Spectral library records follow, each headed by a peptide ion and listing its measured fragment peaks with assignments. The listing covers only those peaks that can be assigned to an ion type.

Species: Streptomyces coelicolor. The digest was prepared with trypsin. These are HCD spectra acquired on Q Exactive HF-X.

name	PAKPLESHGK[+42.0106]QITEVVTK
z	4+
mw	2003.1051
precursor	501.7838
101.071 14 Q immonium
110.071 14 H immonium
126.091 100 K(ac)-NH3 immonium
129.102 74 y1-H2O
130.086 11 y1-NH3
141.102 14 a2
147.113 22 y1
169.097 16 b2
230.149 10 y2-H2O
248.160 42 y2
297.191 13 b3
330.166 13 internal LES
347.228 23 y3
363.201 10 b10^3+
405.886 16 b11^3+
429.235 9 internal TEVV
446.299 17 y4
544.297 29 b10^2+
575.341 27 y5
608.326 43 b11^2+
676.387 38 y6
ID confidence: 95%

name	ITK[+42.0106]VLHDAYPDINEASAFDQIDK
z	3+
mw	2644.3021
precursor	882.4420
126.091 12 K(ac)-NH3 immonium
136.075 37 Y immonium
147.112 11 y1
213.086 77 internal PD
215.138 8 b2
226.082 9 internal NE-H2O
244.092 29 internal NE
262.139 23 y2
315.129 10 internal NEA
326.170 19 internal PDI
357.176 9 internal INE
367.233 12 b3-H2O
375.223 12 y3
385.243 8 b3
391.160 9 internal FDQ
440.213 27 internal PDIN
460.762 10 b8^2+
484.313 9 b4
486.255 13 y4-NH3
487.193 7 internal HDAY
503.281 20 y4
569.255 22 internal PDINE
618.308 23 y5
734.460 11 b6
765.376 34 y6
836.414 29 y7
849.484 18 b7
920.518 54 b8
923.444 65 y8
994.482 50 y9
1055.593 16 a9
1083.581 100 b9
1123.526 16 y10
1237.568 19 y11
1295.661 29 b11
1408.750 8 b12
ID confidence: 99%